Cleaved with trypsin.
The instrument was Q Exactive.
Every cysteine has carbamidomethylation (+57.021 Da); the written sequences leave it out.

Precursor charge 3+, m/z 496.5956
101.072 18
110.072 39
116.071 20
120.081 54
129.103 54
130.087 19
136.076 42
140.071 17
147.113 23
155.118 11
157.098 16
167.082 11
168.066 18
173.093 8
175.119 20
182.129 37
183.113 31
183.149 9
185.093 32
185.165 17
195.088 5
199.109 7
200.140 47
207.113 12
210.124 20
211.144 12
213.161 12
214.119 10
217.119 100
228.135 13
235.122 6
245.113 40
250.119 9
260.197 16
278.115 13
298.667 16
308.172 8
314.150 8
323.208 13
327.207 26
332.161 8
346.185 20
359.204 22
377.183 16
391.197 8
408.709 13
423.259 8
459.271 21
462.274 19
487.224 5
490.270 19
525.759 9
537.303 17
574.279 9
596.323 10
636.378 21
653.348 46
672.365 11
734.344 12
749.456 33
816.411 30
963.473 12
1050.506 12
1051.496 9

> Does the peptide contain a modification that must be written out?
None to report.

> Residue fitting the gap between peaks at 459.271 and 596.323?
The observed gap, 137.052, agrees with the residue mass of histidine (H), 137.059.

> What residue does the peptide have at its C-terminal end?
Arginine, R.

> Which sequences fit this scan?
{"QVLPSFYGHINGR": 0.99}

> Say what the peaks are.
  101.07 a1
  110.07 immonium H
  120.08 immonium F
  136.08 immonium Y
  175.12 y1
  200.14 a2
  210.12 b2-H2O
  228.14 b2
  298.67 y5++
  308.17 int(GHI)
  314.15 int(PSF-H2O)
  323.21 b3-H2O
  332.16 int(PSF)
  346.19 y3
  408.71 y7++
  459.27 y4
  525.76 y9++
  574.28 y10++
  596.32 y5
  653.35 y6
  672.37 b6
  816.41 y7
  963.47 y8
  1050.51 y9

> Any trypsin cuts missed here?
None were missed.

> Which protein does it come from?
Actin-related protein 4 (arp-4, Q7SHR0), residues 46 to 58.

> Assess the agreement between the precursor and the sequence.
The error is -2.1 ppm relative to the theoretical m/z of 496.5966.

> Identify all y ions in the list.
y1, y3, y4, y5, y6, y7, y8, y9 and y10.